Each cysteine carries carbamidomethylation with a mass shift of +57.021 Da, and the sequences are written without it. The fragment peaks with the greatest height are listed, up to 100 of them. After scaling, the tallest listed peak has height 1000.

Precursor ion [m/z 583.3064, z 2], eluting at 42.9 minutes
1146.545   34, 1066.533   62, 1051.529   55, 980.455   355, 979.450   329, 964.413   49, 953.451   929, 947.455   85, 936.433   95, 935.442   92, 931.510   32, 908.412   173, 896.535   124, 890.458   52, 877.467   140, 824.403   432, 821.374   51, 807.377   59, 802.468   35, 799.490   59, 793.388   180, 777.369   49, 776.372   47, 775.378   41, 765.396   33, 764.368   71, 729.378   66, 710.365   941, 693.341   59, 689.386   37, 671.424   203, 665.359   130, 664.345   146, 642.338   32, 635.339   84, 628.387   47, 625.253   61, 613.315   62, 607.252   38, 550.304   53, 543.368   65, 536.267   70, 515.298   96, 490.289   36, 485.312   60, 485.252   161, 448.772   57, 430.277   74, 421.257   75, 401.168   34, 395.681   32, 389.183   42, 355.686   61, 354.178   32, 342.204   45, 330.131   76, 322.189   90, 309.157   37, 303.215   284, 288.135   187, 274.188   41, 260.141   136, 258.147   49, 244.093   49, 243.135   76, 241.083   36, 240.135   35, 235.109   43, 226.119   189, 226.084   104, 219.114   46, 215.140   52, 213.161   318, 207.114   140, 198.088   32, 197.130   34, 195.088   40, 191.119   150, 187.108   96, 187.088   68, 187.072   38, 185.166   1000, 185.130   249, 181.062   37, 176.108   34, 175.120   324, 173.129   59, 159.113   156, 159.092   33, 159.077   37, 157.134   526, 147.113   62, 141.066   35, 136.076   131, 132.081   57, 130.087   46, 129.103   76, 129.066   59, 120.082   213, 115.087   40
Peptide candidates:
1. VIENPQYFR - confident, 99%
Modified residues: none; Elemental formula: C54H80N14O15; Bonds covered: 8 of 8; From protein: NT-3 growth factor receptor (NTRK3, Q16288)
Fragment assignments: immonium F 120.082, immonium Y 136.076, y1 175.120, a2 185.166, b2 213.161, int IE-CO 215.140, int EN-H2O 226.084, int PQ 226.119, int IE 243.135, int EN 244.093, y2 322.189, b3 342.204, y5^2 355.686, int PQY 389.183, y3 485.252, y4 613.315, y5-NH3 693.341, y5 710.365, y6-NH3 807.377, y6 824.403, y7-H2O 935.442, y7-NH3 936.433, y7 953.451, y8 1066.533

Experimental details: Biological source: Homo sapiens. MS/MS fragmentation: HCD.